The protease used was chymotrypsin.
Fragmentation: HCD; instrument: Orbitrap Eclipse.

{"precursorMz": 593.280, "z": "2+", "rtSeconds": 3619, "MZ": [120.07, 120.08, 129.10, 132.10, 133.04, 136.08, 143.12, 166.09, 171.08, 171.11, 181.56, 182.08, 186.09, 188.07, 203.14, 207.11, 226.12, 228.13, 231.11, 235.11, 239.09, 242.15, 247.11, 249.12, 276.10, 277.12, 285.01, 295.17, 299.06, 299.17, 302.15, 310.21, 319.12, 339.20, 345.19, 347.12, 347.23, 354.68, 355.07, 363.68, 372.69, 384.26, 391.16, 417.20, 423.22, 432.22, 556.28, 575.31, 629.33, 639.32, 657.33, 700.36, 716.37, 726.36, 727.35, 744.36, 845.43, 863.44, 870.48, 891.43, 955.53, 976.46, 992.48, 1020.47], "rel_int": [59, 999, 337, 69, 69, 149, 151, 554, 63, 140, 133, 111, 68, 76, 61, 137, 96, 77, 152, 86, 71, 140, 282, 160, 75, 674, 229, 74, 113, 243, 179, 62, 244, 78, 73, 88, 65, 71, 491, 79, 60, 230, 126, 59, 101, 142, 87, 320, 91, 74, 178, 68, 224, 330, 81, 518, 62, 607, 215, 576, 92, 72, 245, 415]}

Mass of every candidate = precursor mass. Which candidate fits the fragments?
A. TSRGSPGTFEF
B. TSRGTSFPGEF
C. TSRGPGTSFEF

It is C, TSRGPGTSFEF.

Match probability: 0.99
Labelled peaks: 120.08 (F immonium) | 166.09 (y1) | 171.08 (b2-H2O) | 277.12 (y2-H2O) | 345.19 (b3) | 363.68 (b8-H2O 2+) | 372.69 (b8 2+) | 556.28 (b6) | 629.33 (a7) | 639.32 (b7-H2O) | 657.33 (b7) | 716.37 (a8) | 726.36 (b8-H2O) | 744.36 (b8) | 863.44 (a9) | 891.43 (b9) | 992.48 (a10) | 1020.47 (b10)